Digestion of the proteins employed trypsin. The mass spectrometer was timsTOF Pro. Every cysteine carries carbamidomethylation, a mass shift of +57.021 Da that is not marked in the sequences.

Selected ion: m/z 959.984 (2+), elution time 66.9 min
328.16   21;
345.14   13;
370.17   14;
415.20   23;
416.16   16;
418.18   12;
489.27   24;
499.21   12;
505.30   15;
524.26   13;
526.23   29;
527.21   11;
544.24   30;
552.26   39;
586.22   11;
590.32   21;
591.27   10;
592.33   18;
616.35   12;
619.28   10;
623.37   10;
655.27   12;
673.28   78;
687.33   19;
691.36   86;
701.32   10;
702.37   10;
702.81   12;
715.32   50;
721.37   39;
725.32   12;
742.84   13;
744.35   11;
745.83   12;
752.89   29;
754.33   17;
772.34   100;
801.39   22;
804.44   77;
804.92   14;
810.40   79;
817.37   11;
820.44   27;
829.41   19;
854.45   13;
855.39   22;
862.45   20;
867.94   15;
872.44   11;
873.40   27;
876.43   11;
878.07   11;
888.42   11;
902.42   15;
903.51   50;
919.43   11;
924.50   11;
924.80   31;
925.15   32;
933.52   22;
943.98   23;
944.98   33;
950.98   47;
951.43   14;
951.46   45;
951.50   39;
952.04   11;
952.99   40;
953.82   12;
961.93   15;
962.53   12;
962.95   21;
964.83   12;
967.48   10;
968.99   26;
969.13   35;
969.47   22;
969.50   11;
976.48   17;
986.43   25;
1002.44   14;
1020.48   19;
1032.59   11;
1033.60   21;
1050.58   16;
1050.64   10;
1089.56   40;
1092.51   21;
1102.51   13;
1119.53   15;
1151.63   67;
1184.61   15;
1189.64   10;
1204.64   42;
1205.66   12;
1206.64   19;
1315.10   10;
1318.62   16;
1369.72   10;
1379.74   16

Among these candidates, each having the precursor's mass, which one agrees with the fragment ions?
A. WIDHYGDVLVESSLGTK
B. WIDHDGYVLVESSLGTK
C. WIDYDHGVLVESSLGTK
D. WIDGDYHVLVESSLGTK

(A)

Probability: 0.99
Annotation: [(505.30, "y5"), (592.33, "y6"), (721.37, "y7"), (820.44, "y8"), (933.52, "y9"), (1032.59, "y10"), (1204.64, "y12"), (752.89, "y14^2+"), (810.40, "y15^2+"), (415.20, "b3"), (552.26, "b4"), (715.32, "b5"), (772.34, "b6"), (986.43, "b8"), (801.39, "y15-H2O^2+"), (754.33, "b6-H2O"), (524.26, "a4"), (950.98, "p-H2O^2+"), (951.46, "p-NH3^2+"), (416.16, "internal DHY")]